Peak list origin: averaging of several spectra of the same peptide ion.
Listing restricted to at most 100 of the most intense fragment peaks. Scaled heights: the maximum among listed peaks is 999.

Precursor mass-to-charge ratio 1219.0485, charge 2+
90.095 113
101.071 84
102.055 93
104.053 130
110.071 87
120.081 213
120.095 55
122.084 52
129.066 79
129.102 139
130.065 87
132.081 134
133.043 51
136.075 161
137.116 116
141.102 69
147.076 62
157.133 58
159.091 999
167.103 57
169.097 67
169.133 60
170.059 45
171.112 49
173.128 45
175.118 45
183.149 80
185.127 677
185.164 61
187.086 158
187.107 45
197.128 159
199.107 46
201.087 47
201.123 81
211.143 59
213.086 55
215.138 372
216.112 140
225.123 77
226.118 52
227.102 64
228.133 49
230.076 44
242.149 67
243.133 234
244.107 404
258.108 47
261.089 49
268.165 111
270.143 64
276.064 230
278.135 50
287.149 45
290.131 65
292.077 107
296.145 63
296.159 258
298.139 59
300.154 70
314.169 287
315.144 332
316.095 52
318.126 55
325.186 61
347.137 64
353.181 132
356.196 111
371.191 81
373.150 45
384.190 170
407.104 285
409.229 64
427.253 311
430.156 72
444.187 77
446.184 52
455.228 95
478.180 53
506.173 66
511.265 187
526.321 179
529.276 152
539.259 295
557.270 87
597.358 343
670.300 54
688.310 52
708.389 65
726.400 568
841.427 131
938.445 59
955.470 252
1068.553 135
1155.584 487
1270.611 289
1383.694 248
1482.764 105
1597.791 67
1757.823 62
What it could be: {"ELAGWMC[Carbamidomethyl]DVLDSIN[Deamidated]DEAVIER[Deamidated]": "90%"}
Mods: carbamidomethylation on C7, deamidation on N14 and citrullination on R21 | Calculated monoisotopic mass: 2436.0825 Da | Protein match: Serine hydroxymethyltransferase (glyA, P0A825) | Protein positions: 381-401 | Stretches of unproven order: E1-L2, C7-R21
Ions assigned: 243.133 = b2 +EL; 314.169 = b3 +A; 371.191 = b4 +G; 557.270 = b5 +W; 688.310 = b6 +M; 225.123 = b2-H2O; 296.159 = b3-H2O; 353.181 = b4-H2O; 539.259 = b5-H2O; 670.300 = b6-H2O; 102.055 = a1; 215.138 = a2; 529.276 = a5; 242.149 = LAG internal; 300.154 = EAV internal; 315.144 = AGW internal; 407.104 = MC[Carbamidomethyl]D internal; 446.184 = AGWM internal; 506.173 = MC[Carbamidomethyl]DV internal; 104.053 = immonium M; 133.043 = immonium C(cam); 159.091 = immonium W

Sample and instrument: Organism: Escherichia coli. Note that fragmentation was by HCD.